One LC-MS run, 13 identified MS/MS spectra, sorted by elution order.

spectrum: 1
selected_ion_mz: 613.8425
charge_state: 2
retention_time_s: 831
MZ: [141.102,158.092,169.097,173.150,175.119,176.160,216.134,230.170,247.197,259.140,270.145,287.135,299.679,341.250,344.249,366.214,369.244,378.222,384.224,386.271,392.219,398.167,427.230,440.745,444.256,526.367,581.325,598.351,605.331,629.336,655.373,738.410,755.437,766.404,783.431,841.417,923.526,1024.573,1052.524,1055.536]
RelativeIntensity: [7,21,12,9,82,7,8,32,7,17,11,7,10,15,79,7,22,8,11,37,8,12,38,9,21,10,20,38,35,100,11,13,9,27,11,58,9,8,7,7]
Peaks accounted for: 175.119: y(1) +R; 444.256: y(4) +PAT; 629.336: y(6) +GQ; 841.417: y(8) +PD; 386.271: b(1) +(tmt)-R; 598.351: b(3) +PD; 655.373: b(4) +G; 783.431: b(5) +Q; 392.219: b(5)²⁺; 440.745: b(6)²⁺ +P; 158.092: y(1)-NH3; 259.140: y(2)-NH3; 427.230: y(4)-NH3; 581.325: b(3)-NH3; 766.404: b(5)-NH3; 755.437: a(5); 605.331: prec-NH3²⁺; 141.102: int. PA-CO; 169.097: int. PA; 270.145: int. PAT; 398.167: int. PDGQ; 230.170: intact tag
Interpretation: (tmt)-RPDGQPATR
Conf.: very strong, 99%
Molecular formula: C48[13C]4H88N17[15N]O16
Calculated mass: 1225.6730 Da
Organism: Mus musculus

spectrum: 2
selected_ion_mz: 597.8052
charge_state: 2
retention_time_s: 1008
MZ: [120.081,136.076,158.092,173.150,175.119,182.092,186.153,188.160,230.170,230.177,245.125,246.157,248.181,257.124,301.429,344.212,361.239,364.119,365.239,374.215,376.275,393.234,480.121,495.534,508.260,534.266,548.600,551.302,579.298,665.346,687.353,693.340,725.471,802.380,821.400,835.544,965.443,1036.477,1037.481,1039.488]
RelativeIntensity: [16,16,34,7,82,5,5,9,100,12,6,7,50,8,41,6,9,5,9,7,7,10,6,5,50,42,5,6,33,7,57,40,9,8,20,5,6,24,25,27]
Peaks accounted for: 175.119: y(1) +R; 246.157: y(2) +A; 374.215: y(3) +Q; 687.353: y(6) +ANQ; 802.380: y(7) +D; 393.234: b(1) +(tmt)-Y; 508.260: b(2) +D; 579.298: b(3) +A; 693.340: b(4) +N; 821.400: b(5) +Q; 158.092: y(1)-NH3; 365.239: a(1); 551.302: a(3); 665.346: a(4); 257.124: int. QQ; 136.076: imm(Y); 230.170: intact tag
Interpretation: (tmt)-YDANQQAR
Conf.: very strong, 99%
Molecular formula: C47[13C]4H80N15[15N]O17
Calculated mass: 1193.5992 Da
Organism: Mus musculus

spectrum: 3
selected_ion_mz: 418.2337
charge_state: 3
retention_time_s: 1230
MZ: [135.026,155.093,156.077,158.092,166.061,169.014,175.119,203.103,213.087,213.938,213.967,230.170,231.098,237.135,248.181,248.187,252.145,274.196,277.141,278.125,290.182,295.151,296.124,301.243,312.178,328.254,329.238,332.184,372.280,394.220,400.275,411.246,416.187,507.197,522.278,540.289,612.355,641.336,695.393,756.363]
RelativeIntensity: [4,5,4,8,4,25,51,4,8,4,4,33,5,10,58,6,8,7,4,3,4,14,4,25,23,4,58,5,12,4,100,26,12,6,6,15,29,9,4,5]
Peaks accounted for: 175.119: y(1) +R; 312.178: y(2) +H; 411.246: y(3) +V; 540.289: y(4) +E; 641.336: y(5) +T; 756.363: y(6) +D; 329.238: b(1) +(tmt)-V; 400.275: b(2) +A; 612.355: b(4) +PD; 158.092: y(1)-NH3; 295.151: y(2)-NH3; 394.220: y(3)-NH3; 522.278: y(4)-H2O; 695.393: b(5)-H2O; 301.243: a(1); 372.280: a(2); 203.103: int. TE-CO; 213.087: int. PD; 231.098: int. TE; 237.135: int. VH; 230.170: intact tag
Interpretation: (tmt)-VAPDTEVHR
Conf.: very strong, 99%
Molecular formula: C51[13C]4H90N15[15N]O17
Calculated mass: 1251.6774 Da
Organism: Mus musculus

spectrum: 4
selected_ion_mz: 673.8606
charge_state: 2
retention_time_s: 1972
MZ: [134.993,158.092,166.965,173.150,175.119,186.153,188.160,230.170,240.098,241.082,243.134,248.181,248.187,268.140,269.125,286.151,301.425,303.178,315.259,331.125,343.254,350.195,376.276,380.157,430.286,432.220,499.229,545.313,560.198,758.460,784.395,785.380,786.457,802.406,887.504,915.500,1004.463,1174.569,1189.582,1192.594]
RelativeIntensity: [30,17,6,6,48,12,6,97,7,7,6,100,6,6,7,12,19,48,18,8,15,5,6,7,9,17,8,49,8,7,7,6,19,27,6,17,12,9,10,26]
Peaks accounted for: 175.119: y(1) +R; 303.178: y(2) +Q; 432.220: y(3) +E; 802.406: y(6) +QLE; 1004.463: y(8) +SD; 343.254: b(1) +(tmt)-L; 430.286: b(2) +S; 545.313: b(3) +D; 786.457: b(5) +QL; 915.500: b(6) +E; 158.092: y(1)-NH3; 286.151: y(2)-NH3; 784.395: y(6)-H2O; 785.380: y(6)-NH3; 315.259: a(1); 758.460: a(5); 887.504: a(6); 243.134: int. LE; 331.125: int. SDQ; 230.170: intact tag
Interpretation: (tmt)-LSDQLEEQR
Conf.: very strong, 99%
Molecular formula: C53[13C]4H96N15[15N]O21
Calculated mass: 1345.7040 Da
Organism: Mus musculus

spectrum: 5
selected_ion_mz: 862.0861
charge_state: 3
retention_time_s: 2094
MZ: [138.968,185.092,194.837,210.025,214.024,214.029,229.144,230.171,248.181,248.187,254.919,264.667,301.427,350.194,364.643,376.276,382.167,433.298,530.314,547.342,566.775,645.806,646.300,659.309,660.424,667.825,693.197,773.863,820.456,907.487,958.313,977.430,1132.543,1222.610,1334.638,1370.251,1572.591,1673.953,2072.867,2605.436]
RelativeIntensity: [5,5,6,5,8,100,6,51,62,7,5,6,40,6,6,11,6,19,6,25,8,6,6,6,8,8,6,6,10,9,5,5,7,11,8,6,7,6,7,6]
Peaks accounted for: 376.276: y(1) +K(tmt); 433.298: y(2) +G; 547.342: y(3) +N; 660.424: y(4) +I; 820.456: y(5) +C(cam); 907.487: y(6) +S; 1222.610: y(9) +PSM; 1132.543: b(8); 566.775: b(8)²⁺; 773.863: b(12)²⁺; 530.314: y(3)-NH3; 1334.638: y(10)-NH3; 667.825: y(10)-NH3²⁺; 230.171: intact tag
Interpretation: (tmt)-ETGRENTDTEPSMSC(cam)INGK(tmt)
Conf.: very strong, 99%
Molecular formula: C98[13C]8H176N28[15N]2O40S2
Calculated mass: 2583.2311 Da
Organism: Mus musculus

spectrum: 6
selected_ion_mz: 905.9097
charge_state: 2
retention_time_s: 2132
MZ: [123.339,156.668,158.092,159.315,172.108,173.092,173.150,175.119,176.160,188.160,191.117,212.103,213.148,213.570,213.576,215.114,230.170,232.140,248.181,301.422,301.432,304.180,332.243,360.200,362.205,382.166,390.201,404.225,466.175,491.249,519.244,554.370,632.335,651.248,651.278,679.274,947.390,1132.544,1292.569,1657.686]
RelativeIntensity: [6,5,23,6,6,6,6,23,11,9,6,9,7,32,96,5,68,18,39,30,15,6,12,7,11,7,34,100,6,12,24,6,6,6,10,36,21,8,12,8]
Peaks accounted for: 175.119: y(1) +R; 232.140: y(2) +G; 404.225: y(4) +AT; 632.335: y(6) +LD; 1132.544: y(11); 390.201: b(1) +(tmt)-C(cam); 519.244: b(2) +E; 679.274: b(3) +C(cam); 947.390: b(6) +PNG; 1292.569: b(9) +MTL; 158.092: y(1)-NH3; 215.114: y(2)-NH3; 362.205: a(1); 491.249: a(2); 651.278: a(3); 173.092: int. AT; 212.103: int. PN; 230.170: intact tag
Interpretation: (tmt)-C(cam)EC(cam)PNGMTLDATGR
Conf.: very strong, 99%
Molecular formula: C68[13C]4H120N21[15N]O26S3
Calculated mass: 1809.8011 Da
Organism: Mus musculus

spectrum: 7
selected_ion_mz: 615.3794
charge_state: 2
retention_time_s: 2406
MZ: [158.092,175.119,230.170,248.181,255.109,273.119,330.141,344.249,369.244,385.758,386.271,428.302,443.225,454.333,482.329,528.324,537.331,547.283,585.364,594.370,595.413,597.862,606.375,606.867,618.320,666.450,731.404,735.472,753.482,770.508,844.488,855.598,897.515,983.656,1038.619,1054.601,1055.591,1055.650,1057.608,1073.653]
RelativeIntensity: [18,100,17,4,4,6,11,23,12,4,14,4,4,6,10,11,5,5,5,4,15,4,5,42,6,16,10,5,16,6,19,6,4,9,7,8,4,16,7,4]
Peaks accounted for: 175.119: y(1) +R; 547.283: y(5); 618.320: y(6) +A; 731.404: y(7) +L; 844.488: y(8) +I; 386.271: b(1) +(tmt)-R; 770.508: b(5); 385.758: b(5)²⁺; 1055.650: b(8) +LGD; 528.324: b(8)²⁺; 158.092: y(1)-NH3; 273.119: y(2)-NH3; 330.141: y(3)-NH3; 443.225: y(4)-NH3; 482.329: b(2)-NH3; 595.413: b(3)-NH3; 666.450: b(4)-NH3; 753.482: b(5)-NH3; 1038.619: b(8)-NH3; 606.375: prec-H2O²⁺; 606.867: prec-NH3²⁺; 230.170: intact tag
Interpretation: (tmt)-RILASLGDR
Conf.: very strong, 99%
Molecular formula: C50[13C]4H97N16[15N]O15
Calculated mass: 1228.7455 Da
Organism: Mus musculus

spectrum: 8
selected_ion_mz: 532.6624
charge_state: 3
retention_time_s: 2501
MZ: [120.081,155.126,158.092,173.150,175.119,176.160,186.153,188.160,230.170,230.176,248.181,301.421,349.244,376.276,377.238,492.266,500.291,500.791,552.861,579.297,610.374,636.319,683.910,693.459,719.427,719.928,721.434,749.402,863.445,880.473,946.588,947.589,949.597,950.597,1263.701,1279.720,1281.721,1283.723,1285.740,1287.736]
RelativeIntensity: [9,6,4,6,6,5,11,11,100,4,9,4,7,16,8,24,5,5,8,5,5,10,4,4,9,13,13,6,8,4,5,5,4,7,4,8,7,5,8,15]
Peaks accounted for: 376.276: y(1) +K(tmt); 552.861: y(6)²⁺; 610.374: y(7)²⁺ +D; 377.238: b(1) +(tmt)-F; 492.266: b(2) +D; 579.297: b(3) +S; 636.319: b(4) +G; 749.402: b(5) +L; 863.445: b(6) +N; 349.244: a(1); 120.081: imm(F); 230.170: intact tag
Interpretation: (tmt)-FDSGLNK(tmt)K(tmt)
Conf.: very strong, 99%
Molecular formula: C64[13C]12H125N14[15N]3O19
Calculated mass: 1594.9651 Da
Organism: Mus musculus

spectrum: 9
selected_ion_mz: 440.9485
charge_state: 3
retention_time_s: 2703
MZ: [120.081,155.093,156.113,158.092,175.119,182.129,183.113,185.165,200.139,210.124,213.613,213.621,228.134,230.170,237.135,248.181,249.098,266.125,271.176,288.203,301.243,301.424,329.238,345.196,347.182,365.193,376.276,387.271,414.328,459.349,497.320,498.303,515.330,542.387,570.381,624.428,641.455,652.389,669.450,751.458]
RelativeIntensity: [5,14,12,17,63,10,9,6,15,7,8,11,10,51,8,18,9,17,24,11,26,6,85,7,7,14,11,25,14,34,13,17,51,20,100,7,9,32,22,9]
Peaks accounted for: 175.119: y(1) +R; 288.203: y(2) +L; 387.271: y(3) +V; 515.330: y(4) +Q; 652.389: y(5) +H; 751.458: y(6) +V; 329.238: b(1) +(tmt)-V; 570.381: b(3) +LQ; 669.450: b(4) +V; 158.092: y(1)-NH3; 271.176: y(2)-NH3; 497.320: y(4)-H2O; 498.303: y(4)-NH3; 301.243: a(1); 414.328: a(2); 542.387: a(3); 641.455: a(4); 200.139: int. QV-CO; 228.134: int. QV; 237.135: int. VH; 266.125: int. HQ; 365.193: int. QVH; 230.170: intact tag
Interpretation: (tmt)-VLQVHQVLR
Conf.: very strong, 99%
Molecular formula: C57[13C]4H106N17[15N]O14
Calculated mass: 1319.8240 Da
Organism: Mus musculus

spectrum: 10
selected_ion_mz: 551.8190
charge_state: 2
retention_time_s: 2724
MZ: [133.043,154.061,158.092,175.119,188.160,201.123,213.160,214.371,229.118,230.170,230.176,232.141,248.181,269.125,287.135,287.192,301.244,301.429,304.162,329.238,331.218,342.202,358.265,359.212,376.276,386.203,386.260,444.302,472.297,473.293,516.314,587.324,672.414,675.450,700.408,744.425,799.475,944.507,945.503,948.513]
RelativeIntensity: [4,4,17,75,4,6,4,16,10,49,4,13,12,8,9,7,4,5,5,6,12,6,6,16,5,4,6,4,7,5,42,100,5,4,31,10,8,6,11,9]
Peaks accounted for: 175.119: y(1) +R; 304.162: y(2) +E; 516.314: y(4) +LV; 744.425: y(6) +LD; 359.212: b(1) +(tmt)-E; 472.297: b(2) +L; 587.324: b(3) +D; 700.408: b(4) +L; 799.475: b(5) +V; 158.092: y(1)-NH3; 287.135: y(2)-NH3; 386.203: y(3)-NH3; 331.218: a(1); 444.302: a(2); 672.414: a(4); 201.123: int. LD-CO; 213.160: int. LV; 229.118: int. LD; 342.202: int. LDL; 230.170: intact tag
Interpretation: (tmt)-ELDLVER
Conf.: very strong, 98%
Molecular formula: C45[13C]4H84N11[15N]O16
Calculated mass: 1101.6233 Da
Organism: Mus musculus

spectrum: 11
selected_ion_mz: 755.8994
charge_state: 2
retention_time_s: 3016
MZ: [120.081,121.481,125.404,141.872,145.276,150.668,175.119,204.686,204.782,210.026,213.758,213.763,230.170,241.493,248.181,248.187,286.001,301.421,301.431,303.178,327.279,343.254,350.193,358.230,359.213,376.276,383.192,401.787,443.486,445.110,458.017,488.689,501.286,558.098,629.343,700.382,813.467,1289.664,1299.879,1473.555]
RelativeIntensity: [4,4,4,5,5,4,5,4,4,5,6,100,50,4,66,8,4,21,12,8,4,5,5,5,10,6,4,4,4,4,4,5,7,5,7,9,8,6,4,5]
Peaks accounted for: 175.119: y(1) +R; 359.213: b(1) +(tmt)-E; 501.286: b(3) +AA; 629.343: b(4) +Q; 700.382: b(5) +A; 813.467: b(6) +I; 120.081: imm(F); 230.170: intact tag
Interpretation: (tmt)-EAAQAIFASM(ox)AR
Conf.: strong, 90%
Molecular formula: C62[13C]4H108N17[15N]O20S
Calculated mass: 1509.7813 Da
Organism: Mus musculus

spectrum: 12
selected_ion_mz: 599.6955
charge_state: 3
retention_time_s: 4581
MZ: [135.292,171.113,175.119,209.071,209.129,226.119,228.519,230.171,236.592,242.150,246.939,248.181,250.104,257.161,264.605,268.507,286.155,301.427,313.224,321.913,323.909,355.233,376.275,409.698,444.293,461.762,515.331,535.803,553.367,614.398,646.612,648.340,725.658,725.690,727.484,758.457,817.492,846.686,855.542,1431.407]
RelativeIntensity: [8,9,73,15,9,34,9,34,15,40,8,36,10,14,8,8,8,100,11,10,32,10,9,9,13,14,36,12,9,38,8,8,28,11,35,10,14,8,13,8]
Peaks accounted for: 175.119: y(1) +R; 444.293: y(4) +AVV; 515.331: y(5) +A; 614.398: y(6) +V; 727.484: y(7) +L; 855.542: y(8) +Q; 758.457: b(5); 535.803: b(8)²⁺ +SPQ; 257.161: y(2)-NH3; 553.367: b(3)-NH3; 242.150: int. VAA; 355.233: int. LVAA; 230.171: intact tag
Interpretation: (tmt)-RALMGSPQLVAAVVR
Conf.: very strong, 99%
Molecular formula: C76[13C]4H142N23[15N]O20S
Calculated mass: 1796.0657 Da
Organism: Mus musculus

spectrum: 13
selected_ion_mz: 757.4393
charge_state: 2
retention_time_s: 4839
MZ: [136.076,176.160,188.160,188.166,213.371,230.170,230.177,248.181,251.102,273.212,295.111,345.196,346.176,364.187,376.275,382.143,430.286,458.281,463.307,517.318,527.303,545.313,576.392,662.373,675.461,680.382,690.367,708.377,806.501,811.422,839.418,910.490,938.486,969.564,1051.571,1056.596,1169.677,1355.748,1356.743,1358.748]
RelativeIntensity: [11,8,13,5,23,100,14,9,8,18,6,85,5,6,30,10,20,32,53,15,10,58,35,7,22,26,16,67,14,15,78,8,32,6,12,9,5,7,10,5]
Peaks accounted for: 376.275: y(1) +K(tmt); 463.307: y(2) +S; 576.392: y(3) +I; 675.461: y(4) +V; 806.501: y(5) +M; 969.564: y(6) +Y; 1056.596: y(7) +S; 1169.677: y(8) +L; 345.196: b(1) +(tmt)-D; 458.281: b(2) +L; 545.313: b(3) +S; 708.377: b(4) +Y; 839.418: b(5) +M; 938.486: b(6) +V; 1051.571: b(7) +I; 527.303: b(3)-H2O; 690.367: b(4)-H2O; 430.286: a(2); 517.318: a(3); 680.382: a(4); 811.422: a(5); 910.490: a(6); 251.102: int. SY; 295.111: int. YM; 346.176: int. LSY-H2O; 364.187: int. LSY; 382.143: int. SYM; 136.076: imm(Y); 230.170: intact tag
Interpretation: (tmt)-DLSYMVISK(tmt)
Conf.: very strong, 99%
Molecular formula: C63[13C]8H118N12[15N]2O19S
Calculated mass: 1512.8627 Da
Organism: Mus musculus

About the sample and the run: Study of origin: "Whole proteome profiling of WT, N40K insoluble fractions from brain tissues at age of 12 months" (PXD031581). This one is from Mus musculus. Insoluble proteome of hippocampus from 12-month-old wild-type and N40K transgenic mice (splicing-related Alzheimer's disease model) was profiled to find protein changes in insoluble fractions. Samples were TMT-multiplexed and fractionated by basic pH reverse-phase chromatography before LC-MS/MS. Sample conditions: run type: fraction series; material: hippocampus; time: 12 months of age; extract: RIPA-insoluble fraction (8 M urea, 2% SDS); tmt mix: wild type and N40K transgenic; fraction: 25. Digestion of the proteins employed trypsin. Note that the data were acquired on Q Exactive HF with HCD fragmentation.